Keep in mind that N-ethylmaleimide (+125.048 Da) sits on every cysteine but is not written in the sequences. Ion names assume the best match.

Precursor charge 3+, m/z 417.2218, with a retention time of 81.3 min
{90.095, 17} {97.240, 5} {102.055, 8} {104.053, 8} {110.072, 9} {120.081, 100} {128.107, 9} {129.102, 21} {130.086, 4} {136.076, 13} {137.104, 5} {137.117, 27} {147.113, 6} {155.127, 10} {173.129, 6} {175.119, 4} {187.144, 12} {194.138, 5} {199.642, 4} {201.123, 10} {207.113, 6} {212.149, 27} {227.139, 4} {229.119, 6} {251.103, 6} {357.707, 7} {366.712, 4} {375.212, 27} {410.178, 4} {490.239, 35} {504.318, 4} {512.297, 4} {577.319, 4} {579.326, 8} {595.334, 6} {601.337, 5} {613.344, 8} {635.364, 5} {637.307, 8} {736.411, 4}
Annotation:
155.127,y1 +K[+8.0142]
212.149,y2 +G
375.212,y3 +Y
490.239,y4 +D
637.307,y5 +F
512.297,b4
613.344,b5 +T
137.117,y1-18
194.138,y2-18
595.334,b5-18
201.123,internal LD-28
229.119,internal LD
120.081,F immonium
136.076,Y immonium
Ranked matches: {"FK[+8.0142]LDTFDYGK[+8.0142]": "high"}
Matched intensity: 62% | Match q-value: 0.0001 | Observed mass: 1248.644 Da | Residues whose order the peaks leave open: F1-D4

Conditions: The sample was taken from Drosophila melanogaster. Sample details: strain: S2R+; material: cells; silac mix: Hakai knockdown (heavy) vs lacZ control knockdown (light), forward. Digest: trypsin. Note that the data were acquired on Q Exactive Plus with HCD fragmentation.